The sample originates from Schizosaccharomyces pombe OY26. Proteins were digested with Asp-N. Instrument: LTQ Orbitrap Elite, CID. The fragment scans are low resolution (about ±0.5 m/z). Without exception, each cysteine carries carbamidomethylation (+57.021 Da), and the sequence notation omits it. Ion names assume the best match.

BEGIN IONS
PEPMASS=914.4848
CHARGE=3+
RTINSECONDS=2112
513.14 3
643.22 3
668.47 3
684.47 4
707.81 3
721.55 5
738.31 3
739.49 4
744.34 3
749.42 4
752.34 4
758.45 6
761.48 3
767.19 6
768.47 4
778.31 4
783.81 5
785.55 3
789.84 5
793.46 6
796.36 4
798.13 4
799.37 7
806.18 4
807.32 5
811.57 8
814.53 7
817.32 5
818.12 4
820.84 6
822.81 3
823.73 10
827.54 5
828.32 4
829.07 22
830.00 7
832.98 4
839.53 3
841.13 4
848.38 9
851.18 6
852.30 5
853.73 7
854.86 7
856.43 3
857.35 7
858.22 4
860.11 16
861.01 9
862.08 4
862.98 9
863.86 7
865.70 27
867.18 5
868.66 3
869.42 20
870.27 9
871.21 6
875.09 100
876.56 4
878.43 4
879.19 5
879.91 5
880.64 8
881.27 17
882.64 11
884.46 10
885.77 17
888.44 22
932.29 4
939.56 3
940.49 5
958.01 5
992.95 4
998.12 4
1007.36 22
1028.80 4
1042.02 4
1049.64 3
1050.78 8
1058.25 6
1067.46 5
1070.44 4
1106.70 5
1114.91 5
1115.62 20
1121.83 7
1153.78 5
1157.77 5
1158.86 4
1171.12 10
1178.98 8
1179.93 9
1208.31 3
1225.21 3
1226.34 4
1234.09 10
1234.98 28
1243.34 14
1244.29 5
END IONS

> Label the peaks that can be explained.
- 1157.77: b9+
- 829.07: b14++
- 1007.36: b17++ +EQV
- 1178.98: b20++ +SEK
- 1243.34: b21++ +Q
- 875.09: b22+++ +H
- 884.46: b15-H2O++
- 1158.86: b9+ M+1

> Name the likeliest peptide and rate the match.
[Acetyl]-SENKKFRPKKVGNTEQVSEKQHT
Probability: 99%

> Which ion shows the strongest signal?
m/z 875.09: b22+++, the first 22 residues (SENKKFRPKKVGNTEQVSEKQH), charge 3+.